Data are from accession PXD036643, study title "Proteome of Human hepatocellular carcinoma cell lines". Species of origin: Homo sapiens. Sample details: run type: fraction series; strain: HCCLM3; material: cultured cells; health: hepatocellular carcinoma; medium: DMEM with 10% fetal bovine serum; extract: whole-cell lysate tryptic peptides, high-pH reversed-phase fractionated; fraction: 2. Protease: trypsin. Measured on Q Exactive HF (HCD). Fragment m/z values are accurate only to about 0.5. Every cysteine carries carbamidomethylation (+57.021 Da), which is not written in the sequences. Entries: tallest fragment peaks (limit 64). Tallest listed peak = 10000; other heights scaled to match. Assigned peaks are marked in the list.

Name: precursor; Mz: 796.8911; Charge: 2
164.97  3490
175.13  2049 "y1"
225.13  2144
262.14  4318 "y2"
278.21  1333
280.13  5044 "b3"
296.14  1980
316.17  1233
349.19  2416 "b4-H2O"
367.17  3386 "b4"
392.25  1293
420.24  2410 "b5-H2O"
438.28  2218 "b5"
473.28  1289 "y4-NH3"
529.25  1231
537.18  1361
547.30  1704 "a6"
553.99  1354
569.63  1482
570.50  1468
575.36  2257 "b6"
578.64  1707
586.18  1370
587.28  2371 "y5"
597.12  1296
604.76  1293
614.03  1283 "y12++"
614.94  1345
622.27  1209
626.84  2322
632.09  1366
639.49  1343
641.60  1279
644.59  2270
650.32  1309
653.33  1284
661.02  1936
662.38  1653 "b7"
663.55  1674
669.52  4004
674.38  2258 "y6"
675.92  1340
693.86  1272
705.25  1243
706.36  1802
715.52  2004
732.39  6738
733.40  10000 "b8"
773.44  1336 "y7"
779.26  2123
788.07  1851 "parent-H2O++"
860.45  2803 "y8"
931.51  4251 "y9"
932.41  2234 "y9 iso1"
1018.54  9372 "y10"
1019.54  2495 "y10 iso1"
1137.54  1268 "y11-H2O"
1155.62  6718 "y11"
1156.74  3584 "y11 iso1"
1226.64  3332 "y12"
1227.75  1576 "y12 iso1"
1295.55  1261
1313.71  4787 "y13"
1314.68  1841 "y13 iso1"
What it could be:
1. AAHSAHSASVSPVESR [0.99]
Modifications: none | Molecular formula: C65H105N23O24 | Explained intensity: 59% | Bond coverage: 11 of 15 | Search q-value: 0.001 | Organism: Homo sapiens | Measured neutral mass: 1591.768 Da | Cleavage: one end was not made by the enzyme | Order not shown by the fragments: A1-H3, P12-E14